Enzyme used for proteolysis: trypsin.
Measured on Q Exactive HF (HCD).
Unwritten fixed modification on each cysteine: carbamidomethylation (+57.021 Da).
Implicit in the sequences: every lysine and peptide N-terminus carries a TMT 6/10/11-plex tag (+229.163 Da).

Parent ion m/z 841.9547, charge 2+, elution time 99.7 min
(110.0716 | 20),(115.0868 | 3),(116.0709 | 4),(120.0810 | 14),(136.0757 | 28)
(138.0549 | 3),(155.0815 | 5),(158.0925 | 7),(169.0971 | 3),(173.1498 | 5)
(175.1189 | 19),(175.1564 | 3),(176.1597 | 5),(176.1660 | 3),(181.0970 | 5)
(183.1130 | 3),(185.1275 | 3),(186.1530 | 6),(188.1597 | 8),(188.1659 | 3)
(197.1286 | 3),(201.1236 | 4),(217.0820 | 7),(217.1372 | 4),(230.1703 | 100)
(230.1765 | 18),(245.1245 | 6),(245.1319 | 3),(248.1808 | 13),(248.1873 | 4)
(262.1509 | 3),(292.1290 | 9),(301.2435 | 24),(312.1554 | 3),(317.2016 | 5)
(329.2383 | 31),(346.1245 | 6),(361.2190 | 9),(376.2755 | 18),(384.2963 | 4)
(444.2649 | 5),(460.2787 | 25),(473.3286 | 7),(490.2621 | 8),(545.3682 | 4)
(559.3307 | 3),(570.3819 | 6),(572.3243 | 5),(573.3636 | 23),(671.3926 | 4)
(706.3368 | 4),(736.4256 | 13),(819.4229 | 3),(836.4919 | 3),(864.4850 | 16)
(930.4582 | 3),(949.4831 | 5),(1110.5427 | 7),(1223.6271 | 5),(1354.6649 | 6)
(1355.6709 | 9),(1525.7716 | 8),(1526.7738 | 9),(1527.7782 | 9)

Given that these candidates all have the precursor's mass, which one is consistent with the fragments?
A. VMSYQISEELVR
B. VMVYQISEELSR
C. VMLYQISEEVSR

Answer: C

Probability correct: 0.99
Peak annotations: Y immonium = 136.0757 | y1-NH3 = 158.0925 | y1 = 175.1189 | intact tag = 230.1703 | y2-NH3 = 245.1245 | y2 = 262.1509 | a1 = 301.2435 | b1 = 329.2383 | internal-SEE = 346.1245 | y3 = 361.2190 | b2 = 460.2787 | y4 = 490.2621 | a3 = 545.3682 | b3 = 573.3636 | y6 = 706.3368 | b4 = 736.4256 | y7 = 819.4229 | a5 = 836.4919 | b5 = 864.4850 | y8-NH3 = 930.4582 | y9 = 1110.5427 | y10 = 1223.6271 | y11 = 1354.6649 | y11 iso1 = 1355.6709